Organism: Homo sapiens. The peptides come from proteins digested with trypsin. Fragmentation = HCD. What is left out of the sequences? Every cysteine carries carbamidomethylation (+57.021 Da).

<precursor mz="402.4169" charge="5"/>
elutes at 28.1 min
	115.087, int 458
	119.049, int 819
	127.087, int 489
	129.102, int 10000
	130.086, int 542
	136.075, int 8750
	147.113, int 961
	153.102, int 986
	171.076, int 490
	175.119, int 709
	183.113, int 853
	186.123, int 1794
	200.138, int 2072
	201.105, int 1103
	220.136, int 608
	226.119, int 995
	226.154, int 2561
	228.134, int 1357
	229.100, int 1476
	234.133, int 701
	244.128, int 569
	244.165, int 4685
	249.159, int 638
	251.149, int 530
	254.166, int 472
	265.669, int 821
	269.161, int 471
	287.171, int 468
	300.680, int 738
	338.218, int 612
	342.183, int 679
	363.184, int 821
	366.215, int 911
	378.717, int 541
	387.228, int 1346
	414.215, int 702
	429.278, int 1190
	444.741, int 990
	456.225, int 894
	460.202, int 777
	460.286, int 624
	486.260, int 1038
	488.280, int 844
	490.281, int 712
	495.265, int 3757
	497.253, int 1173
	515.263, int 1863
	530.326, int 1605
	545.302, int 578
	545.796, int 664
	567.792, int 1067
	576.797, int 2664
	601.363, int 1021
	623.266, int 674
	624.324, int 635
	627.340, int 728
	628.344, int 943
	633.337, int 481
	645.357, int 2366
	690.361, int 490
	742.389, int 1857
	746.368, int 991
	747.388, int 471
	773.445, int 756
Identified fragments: 129.102 -> y1-H2O, 136.075 -> immonium Y, 244.165 -> y2, 495.265 -> y9²⁺, 576.797 -> y10²⁺, 226.154 -> y2-H2O, 645.357 -> y6, 200.138 -> int(IN-CO), 515.263 -> b5, 742.389 -> b7, 186.123 -> int(GK), 530.326 -> y5, 229.100 -> int(PM), 228.134 -> int(IN), 387.228 -> y7²⁺, 429.278 -> y4, 497.253 -> b5-H2O, 201.105 -> int(PM-CO), 567.792 -> y10-H2O²⁺, 486.260 -> y9-H2O²⁺, 444.741 -> y8²⁺, 147.113 -> y1, 628.344 -> b6, 366.215 -> b4-H2O, 456.225 -> int(PMIN), 265.669 -> y5²⁺, 363.184 -> b7-NH3²⁺, 460.202 -> int(TDKD), 773.445 -> y7, 627.340 -> y6-H2O, 414.215 -> int(GKPM), 342.183 -> int(PMI), 244.128 -> int(DK), 130.086 -> y1-NH3, 378.717 -> y7-NH3²⁺, 690.361 -> y12²⁺, 633.337 -> y11²⁺, 269.161 -> b3-H2O, 287.171 -> b3
Plausible peptides: {"TGKPMINLYTDKDTGKPK selected as M+1": 0.90}
PTMs: none; Elemental formula: C88H147N23O28S; Monoisotopic mass: 2006.0507 Da; Matched intensity: 80%; Cleavages seen: 13 of 17; Neutral mass: 2007.048 Da (M+1 peak); Residues the ladder does not order: T1-K3, P4-M5, G15-K16